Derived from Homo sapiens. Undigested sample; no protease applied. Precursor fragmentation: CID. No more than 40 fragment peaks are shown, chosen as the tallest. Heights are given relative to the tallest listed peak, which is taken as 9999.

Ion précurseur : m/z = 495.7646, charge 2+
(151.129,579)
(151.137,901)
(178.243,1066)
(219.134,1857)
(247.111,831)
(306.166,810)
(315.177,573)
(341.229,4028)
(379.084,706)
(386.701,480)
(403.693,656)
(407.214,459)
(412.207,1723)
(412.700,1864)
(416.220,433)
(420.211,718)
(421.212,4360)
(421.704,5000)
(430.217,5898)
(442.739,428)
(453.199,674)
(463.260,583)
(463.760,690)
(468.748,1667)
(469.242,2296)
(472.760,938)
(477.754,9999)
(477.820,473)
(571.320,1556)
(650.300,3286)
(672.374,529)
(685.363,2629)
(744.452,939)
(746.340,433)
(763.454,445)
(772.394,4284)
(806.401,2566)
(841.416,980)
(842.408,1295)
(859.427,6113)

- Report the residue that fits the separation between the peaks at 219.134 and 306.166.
  Between the peaks lies a gap of 87.032, matching serine (S), for which the residue mass is 87.032.

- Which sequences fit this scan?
  AIRTENSSL
Est. probability: 99%

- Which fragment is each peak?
  b(8): 859.427
b(8)²⁺: 430.217
b(8)-NH3²⁺: 421.704
b(8)-H2O²⁺: 421.212
b(7): 772.394
b(3): 341.229
y(6): 650.300
b(6): 685.363
y(7): 806.401
y(2): 219.134
b(5): 571.320
b(8)-NH3: 842.408
b(8)-H2O: 841.416
y(3): 306.166
y(4): 420.211
b(7)²⁺: 386.701

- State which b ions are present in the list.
  b3, b5, b6, b7 and b8.

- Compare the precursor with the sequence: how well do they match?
  Taking 495.7644 as the calculated m/z, the error equals +0.5 ppm.